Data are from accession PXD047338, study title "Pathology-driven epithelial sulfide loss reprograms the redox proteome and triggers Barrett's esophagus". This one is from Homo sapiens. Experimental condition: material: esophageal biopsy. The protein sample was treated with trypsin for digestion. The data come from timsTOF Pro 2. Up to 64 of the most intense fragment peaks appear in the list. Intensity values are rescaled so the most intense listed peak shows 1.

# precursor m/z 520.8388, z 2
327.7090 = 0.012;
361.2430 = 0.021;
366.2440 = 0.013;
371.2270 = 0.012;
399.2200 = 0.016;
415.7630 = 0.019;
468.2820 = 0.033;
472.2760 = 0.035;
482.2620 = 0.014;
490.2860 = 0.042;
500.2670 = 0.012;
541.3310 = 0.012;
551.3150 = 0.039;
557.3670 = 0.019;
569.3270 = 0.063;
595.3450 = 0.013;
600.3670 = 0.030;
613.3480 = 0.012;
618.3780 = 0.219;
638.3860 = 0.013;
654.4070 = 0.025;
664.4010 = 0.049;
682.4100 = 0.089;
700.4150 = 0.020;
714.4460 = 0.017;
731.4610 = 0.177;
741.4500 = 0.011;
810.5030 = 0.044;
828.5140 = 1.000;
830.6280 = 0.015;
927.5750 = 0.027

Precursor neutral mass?
The calculation (m/z − 1.00728) × 2 returns 1039.663 Da.

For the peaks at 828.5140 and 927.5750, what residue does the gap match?
Between the peaks lies a gap of 99.0610, matching valine (V), for which the residue mass is 99.0684.

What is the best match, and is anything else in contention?
- LVPLKETIK [confident]

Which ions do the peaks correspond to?
y7 828.51, y5 618.38, y6 731.46, int PLKETI 682.41, int PLKET 569.33, y7-H2O 810.50, y4 490.29, y4-H2O 472.28, int PLKE 468.28, y5-H2O 600.37, y8 927.58, y3 361.24, int LKE 371.23